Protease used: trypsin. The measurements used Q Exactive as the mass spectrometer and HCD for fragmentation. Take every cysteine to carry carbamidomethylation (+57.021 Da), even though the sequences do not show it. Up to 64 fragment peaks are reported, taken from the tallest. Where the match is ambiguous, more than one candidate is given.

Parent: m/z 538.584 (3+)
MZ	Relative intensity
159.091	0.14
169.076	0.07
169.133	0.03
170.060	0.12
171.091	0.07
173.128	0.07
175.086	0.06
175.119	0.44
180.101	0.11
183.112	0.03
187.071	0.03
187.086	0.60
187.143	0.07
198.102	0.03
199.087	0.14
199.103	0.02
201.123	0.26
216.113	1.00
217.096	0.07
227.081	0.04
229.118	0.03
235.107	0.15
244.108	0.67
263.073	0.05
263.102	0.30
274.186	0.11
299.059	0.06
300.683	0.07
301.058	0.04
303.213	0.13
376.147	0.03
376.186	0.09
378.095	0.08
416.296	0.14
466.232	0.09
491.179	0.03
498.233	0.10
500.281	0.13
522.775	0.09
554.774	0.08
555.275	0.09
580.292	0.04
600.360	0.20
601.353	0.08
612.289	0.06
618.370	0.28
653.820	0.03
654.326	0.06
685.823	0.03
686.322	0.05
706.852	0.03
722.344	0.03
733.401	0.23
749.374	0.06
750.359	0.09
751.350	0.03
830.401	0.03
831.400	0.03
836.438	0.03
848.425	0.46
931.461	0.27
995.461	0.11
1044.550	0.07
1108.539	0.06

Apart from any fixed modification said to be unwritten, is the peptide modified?
Yes. Modification(s): oxidation on M6.

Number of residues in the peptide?
The peptide has 13 residues.

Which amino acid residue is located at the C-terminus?
R, arginine.

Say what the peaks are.
ion	m/z
y1	175.119
y8-CH4SO^2	466.232
y8^2	498.233
y9-CH4SO^2	522.775
y9^2	554.774
y9^2 iso1	555.275
y10-CH4SO^2	580.292
y10^2	612.289
y11-CH4SO^2	653.820
y11^2	685.823
y7-H2O	830.401
y7-NH3	831.400
y7	848.425
y8-CH4SO	931.461
y8	995.461
y9-CH4SO	1044.550
y9	1108.539

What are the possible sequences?
QDFDLM[Oxidation]SDEVRSR (probable)

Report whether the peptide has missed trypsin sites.
1, on the C-terminal side of R11.

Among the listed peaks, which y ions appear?
y1, y7, y8, y9, y10 and y11.

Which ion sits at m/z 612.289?
m/z 612.289 is identified as y10^2, representing the last 10 residues (DLMSDEVRSR), charge 2+.